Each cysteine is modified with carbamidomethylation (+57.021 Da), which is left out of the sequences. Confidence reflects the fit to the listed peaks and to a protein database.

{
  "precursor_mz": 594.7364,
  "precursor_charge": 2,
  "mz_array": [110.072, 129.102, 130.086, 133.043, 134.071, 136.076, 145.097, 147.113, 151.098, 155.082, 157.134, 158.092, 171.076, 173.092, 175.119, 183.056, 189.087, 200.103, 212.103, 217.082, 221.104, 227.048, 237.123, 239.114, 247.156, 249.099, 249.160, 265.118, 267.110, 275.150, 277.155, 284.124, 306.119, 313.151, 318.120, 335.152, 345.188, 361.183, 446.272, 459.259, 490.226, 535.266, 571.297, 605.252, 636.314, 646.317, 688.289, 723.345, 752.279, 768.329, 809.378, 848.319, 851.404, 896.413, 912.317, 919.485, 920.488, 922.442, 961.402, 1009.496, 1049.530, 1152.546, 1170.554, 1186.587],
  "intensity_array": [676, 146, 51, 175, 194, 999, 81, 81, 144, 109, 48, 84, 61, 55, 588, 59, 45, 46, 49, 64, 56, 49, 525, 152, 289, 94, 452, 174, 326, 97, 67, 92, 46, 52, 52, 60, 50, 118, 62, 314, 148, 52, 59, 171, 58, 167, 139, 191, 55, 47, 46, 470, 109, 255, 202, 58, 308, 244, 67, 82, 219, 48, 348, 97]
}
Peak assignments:
175.119,y1
361.183,y3
490.226,y4
605.252,y5
912.317,y7
277.155,b2
158.092,y1-NH3
688.289,y6-CH4SO
848.319,y7-CH4SO
961.402,y8-CH4SO
249.160,a2
133.043,immonium C(cam)
136.076,immonium Y
Top candidate: YLCM[+15.9949]DEADR
Posterior probability: 0.99
Not ruled out: none
Chemical formula: C47H73N13O19S2
Calculated monoisotopic mass: 1187.4587 Da
Neutral mass: 1187.458 Da
Stretches of unproven order: Y1-L2, C3-M4, A7-D8

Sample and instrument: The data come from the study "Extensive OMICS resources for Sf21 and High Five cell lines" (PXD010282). Species listed for the study: Spodoptera frugiperda and Trichoplusia ni. Sample conditions: strain: Sf21; material: cells; extract: tryptic peptides, high pH reversed-phase prefractionated; method: MaxQuant Andromeda peak list, HCD FTMS. Protease used: trypsin. Fragment peaks have been charge-reduced to 1+ wherever their charge could be determined.